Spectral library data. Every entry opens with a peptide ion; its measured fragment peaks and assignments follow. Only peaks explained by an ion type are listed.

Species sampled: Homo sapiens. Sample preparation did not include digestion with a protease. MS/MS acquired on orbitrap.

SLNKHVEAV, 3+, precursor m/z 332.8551
72.082: 999 V immonium, 84.045: 37 E-18 immonium, 84.082: 99 K-17 immonium, 86.097: 145 L/I immonium, 102.056: 45 E immonium, 110.072: 79 H immonium, 118.087: 148 y1, 173.129: 539 a2, 201.124: 88 b2, 211.108: 25 internal VE-18,
229.119: 28 internal VE, 237.135: 42 internal HV, 290.665: 50 b5(2+), 340.197: 44 b6(2+), 366.178: 22 internal HVE, 380.205: 32 internal NKH, 404.721: 109 b7(2+), 417.235: 37 y4, 426.240: 35 b4-17, 437.215: 45 internal HVEA,
440.241: 19 b8(2+), 479.274: 27 internal NKHV, 562.310: 249 b5-18, 580.322: 99 b5
Estimated probability: 0.98

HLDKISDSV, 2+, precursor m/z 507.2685
72.079: 123 V immonium, 84.082: 345 K-17 immonium, 86.097: 289 L/I immonium, 110.072: 999 H immonium, 118.087: 123 y1, 175.072: 56 internal SD-28, 187.108: 68 y2-18, 203.067: 132 internal SD, 205.119: 259 y2, 223.156: 385 a2,
244.130: 61 internal DK, 251.151: 440 b2, 290.098: 45 internal SDS, 295.177: 99 b5-18(2+), 338.691: 53 b6-18(2+), 347.698: 133 b6(2+), 357.214: 101 internal LDK, 366.178: 97 b3, 396.206: 92 b7-18(2+), 405.211: 175 b7(2+),
439.723: 102 b8-18(2+), 444.245: 58 internal DKIS, 448.727: 169 b8(2+), 470.300: 91 internal LDKI, 494.274: 97 b4, 498.261: 130 parent-18(2+), 579.360: 40 a5, 589.350: 165 b5-18, 607.358: 75 b5, 648.356: 45 y6,
676.380: 70 b6-18, 694.391: 99 b6, 763.383: 151 y7, 809.419: 71 b7, 876.464: 60 y8
Estimated probability: 0.99

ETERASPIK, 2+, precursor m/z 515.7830
84.045: 42 E-18 immonium, 84.082: 445 K-17 immonium, 86.097: 52 L/I immonium, 102.055: 68 a1, 129.103: 633 y1-18, 130.087: 683 y1-17, 147.113: 999 y1, 183.150: 127 internal PI-28, 185.093: 43 internal SP, 203.103: 39 a2,
211.145: 32 internal PI, 213.088: 39 b2-18, 249.620: 28 b4-18(2+), 260.198: 45 y2, 285.138: 46 b5-18(2+), 328.654: 254 b6-18(2+), 336.215: 43 y6(2+), 337.660: 159 b6(2+), 357.251: 166 y3, 377.180: 311 b7-18(2+),
386.186: 203 b7(2+), 444.283: 49 y4, 451.259: 129 y8(2+), 497.313: 24 y5-18, 498.230: 64 b4-18, 506.776: 537 parent-18(2+), 507.270: 37 parent-17(2+), 559.287: 24 a5, 569.268: 100 b5-18, 587.278: 46 b5,
646.318: 78 a6, 656.301: 520 b6-18, 671.422: 29 y6, 674.314: 902 b6, 771.366: 30 b7, 800.460: 43 y7, 856.451: 499 a8, 866.434: 57 b8-18, 884.450: 379 b8
Estimated probability: 0.99

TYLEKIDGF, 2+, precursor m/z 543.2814
84.044: 42 E-18 immonium, 84.081: 96 K-17 immonium, 86.097: 268 L/I immonium, 88.040: 21 D immonium, 102.056: 17 E immonium, 120.081: 195 F immonium, 136.076: 328 Y immonium, 166.087: 105 y1, 215.139: 31 internal LE-28, 223.109: 41 y2,
229.119: 18 internal ID, 237.124: 999 a2, 240.135: 55 internal EK-18, 243.135: 41 internal LE, 258.146: 34 internal EK, 265.119: 186 b2, 353.219: 26 internal LEK-18, 357.216: 18 internal KID, 371.231: 91 internal LEK, 451.218: 20 y4,
484.314: 155 internal LEKI, 486.257: 31 internal EKID, 579.314: 118 y5, 690.339: 42 y6-18, 708.358: 117 y6, 803.429: 28 y7-18, 821.440: 208 y7
Estimated probability: 0.99